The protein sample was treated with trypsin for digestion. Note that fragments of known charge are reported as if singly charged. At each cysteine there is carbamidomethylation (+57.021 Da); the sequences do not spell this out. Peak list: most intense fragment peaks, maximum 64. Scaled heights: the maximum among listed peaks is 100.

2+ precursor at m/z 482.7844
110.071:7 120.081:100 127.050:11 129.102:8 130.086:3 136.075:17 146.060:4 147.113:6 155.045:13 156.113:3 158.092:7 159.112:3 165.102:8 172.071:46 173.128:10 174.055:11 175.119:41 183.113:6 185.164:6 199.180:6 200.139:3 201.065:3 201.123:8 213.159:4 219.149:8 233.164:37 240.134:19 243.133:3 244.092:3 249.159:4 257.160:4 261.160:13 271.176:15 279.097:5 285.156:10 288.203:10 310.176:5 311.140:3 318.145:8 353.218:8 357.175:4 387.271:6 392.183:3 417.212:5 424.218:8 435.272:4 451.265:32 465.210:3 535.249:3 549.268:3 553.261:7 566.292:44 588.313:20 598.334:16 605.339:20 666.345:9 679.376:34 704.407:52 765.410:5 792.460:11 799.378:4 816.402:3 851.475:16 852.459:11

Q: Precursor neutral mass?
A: 963.554 Da [(m/z − 1.00728) × 2].

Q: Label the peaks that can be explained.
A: {"175.119": "y1+ +R", "288.203": "y2+ +L", "387.271": "y3+ +V", "605.339": "y4+ +W[Dioxidation]", "704.407": "y5+ +V", "851.475": "y6+ +F", "261.160": "b2+ +LF", "158.092": "y1-NH3+", "271.176": "y2-NH3+", "588.313": "y4-NH3+", "233.164": "a2+", "185.164": "internal VL-CO", "213.159": "internal VL", "318.145": "internal VW[Dioxidation]", "417.212": "internal VW[Dioxidation]V", "465.210": "internal FVW[Dioxidation]", "120.081": "Imm-F"}

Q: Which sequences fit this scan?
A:
  LFVW[Dioxidation]VLR | 0.90